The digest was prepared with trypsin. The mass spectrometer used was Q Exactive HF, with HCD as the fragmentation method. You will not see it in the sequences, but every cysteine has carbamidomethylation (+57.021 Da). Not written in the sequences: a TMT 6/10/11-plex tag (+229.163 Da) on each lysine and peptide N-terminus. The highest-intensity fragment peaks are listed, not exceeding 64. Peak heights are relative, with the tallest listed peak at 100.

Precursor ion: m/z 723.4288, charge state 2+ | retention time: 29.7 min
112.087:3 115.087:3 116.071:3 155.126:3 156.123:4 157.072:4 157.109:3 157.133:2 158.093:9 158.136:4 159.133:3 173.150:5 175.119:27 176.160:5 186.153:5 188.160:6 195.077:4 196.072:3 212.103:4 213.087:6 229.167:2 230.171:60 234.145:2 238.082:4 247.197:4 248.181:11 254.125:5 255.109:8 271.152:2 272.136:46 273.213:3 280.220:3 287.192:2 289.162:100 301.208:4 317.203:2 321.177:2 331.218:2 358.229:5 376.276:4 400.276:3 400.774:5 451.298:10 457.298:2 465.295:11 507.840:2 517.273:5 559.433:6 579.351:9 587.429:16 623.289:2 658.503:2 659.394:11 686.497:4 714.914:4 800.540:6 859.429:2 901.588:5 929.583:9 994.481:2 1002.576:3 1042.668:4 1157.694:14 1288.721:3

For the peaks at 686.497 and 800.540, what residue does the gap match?
It works out to 114.043, which fits asparagine (N) (residue mass 114.043).

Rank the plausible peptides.
KVNEIDNR [99%]

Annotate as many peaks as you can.
289.162	y2
230.171	tag ion
272.136	y2-NH3
175.119	y1
587.429	b1
1157.694	b6
465.295	b4++
929.583	b4
579.351	b6++
158.093	y1-NH3
800.540	b3
559.433	a1
517.273	y4
901.588	a4
714.914	precursor-NH3++
686.497	b2
1042.668	b5
112.087	imm R-NH3
157.109	y1-H2O
271.152	y2-H2O
859.429	y7
658.503	a2